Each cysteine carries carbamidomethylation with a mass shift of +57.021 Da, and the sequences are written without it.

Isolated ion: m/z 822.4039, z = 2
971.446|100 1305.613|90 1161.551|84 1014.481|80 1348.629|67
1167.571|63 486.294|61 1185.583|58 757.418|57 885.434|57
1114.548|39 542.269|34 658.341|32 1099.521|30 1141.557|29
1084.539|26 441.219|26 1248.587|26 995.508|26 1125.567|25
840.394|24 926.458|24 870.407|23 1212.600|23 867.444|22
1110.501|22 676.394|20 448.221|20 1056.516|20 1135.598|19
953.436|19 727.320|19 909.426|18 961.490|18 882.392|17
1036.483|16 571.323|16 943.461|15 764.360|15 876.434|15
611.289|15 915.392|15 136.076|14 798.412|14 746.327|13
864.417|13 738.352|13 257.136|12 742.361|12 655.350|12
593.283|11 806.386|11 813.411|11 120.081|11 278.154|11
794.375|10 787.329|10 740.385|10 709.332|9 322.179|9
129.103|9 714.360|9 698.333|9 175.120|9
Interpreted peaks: 278.15 [y2], 441.22 [y3], 542.27 [y4], 655.35 [y5], 885.43 [y7], 1014.48 [y8], 1161.55 [y9], 1248.59 [y10], 1305.61 [y11], 129.10 [y1-H2O], 322.18 [b3-NH3], 870.41 [b8-H2O], 971.45 [b9-H2O], 1084.54 [b10-H2O], 1185.58 [b11-H2O], 120.08 [immonium F], 136.08 [immonium Y]
What it could be: {"QPLGSFEETLTYMK": 0.99}
Modified residues: none
Molecular formula: C74H114N16O24S
Matched intensity: 40%
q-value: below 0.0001
Observed mass: 1642.793 Da
Stretches of unproven order: Q1-L3, E8-T9, M13-K14

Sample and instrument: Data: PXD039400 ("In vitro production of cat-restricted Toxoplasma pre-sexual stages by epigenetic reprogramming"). Organisms in this study: Homo sapiens and Toxoplasma gondii RH. Sample details: strain: RH AP2XII-1 mAID / AP2XI-2 mAID; material: infected human foreskin fibroblast cells; genotype: AP2XII-1 and AP2XI-2 conditional double knockdown (auxin-inducible degron); treatment: indole-3-acetic acid (AP2 depletion); time: 48 h; medium: DMEM with 10% fetal bovine serum. The protein sample was treated with trypsin for digestion. Instrument of acquisition: Q Exactive HF.